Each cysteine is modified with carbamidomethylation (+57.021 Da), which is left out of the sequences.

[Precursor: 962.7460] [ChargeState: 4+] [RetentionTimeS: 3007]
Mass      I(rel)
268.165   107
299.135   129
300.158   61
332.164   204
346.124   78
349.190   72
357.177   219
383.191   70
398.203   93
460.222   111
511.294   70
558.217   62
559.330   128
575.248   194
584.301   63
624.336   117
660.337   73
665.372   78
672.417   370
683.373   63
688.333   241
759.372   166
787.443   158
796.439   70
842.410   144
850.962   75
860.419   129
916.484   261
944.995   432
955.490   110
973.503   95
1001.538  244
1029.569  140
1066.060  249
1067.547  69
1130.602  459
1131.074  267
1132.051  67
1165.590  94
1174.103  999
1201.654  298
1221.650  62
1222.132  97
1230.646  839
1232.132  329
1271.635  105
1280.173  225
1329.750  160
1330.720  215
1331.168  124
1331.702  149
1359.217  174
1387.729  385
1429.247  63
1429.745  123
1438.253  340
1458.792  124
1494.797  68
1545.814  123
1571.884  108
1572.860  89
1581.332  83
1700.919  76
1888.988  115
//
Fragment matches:
- 559.33: y5
- 672.42: y6
- 787.44: y7
- 916.48: y8
- 1029.57: y9
- 1201.65: y11
- 1329.75: y12
- 665.37: y12(2+)
- 1458.79: y13
- 1571.88: y14
- 1700.92: y15
- 850.96: y15(2+)
- 1888.99: y17
- 945.00: y17(2+)
- 1001.54: y18(2+)
- 1066.06: y19(2+)
- 1174.10: y21(2+)
- 1230.65: y22(2+)
- 1280.17: y23(2+)
- 1359.22: y25(2+)
- 1387.73: y26(2+)
- 1438.25: y27(2+)
- 1494.80: y28(2+)
- 332.16: b3
- 460.22: b4
- 575.25: b5
- 688.33: b6
- 759.37: b7
- 860.42: b8
- 973.50: b9
- 1165.59: y21-NH3(2+)
- 1222.13: y22-NH3(2+)
- 1429.25: y27-H2O(2+)
- 1429.75: y27-NH3(2+)
- 268.17: b3-CH4SO
- 558.22: b5-NH3
- 624.34: b6-CH4SO
- 842.41: b8-H2O
- 955.49: b9-H2O
- 1271.64: b13-H2O
- 660.34: a6
- 300.16: int(DIA)
- 346.12: int(SEE)
- 357.18: int(LQD)
First choice: AM[Oxidation]LQDIATLTGGTVISEEIGMELEKATLEDLGQAKR
Certainty: firm
Explained intensity: 76%; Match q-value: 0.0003; Neutral mass: 3846.955 Da; Residues the ladder does not order: A1-L3, G12-T13, S16-E17, G20-M21, A26-T27, G32-R36

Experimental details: Peptides were produced with trypsin as the protease. Instrument: Q Exactive, HCD.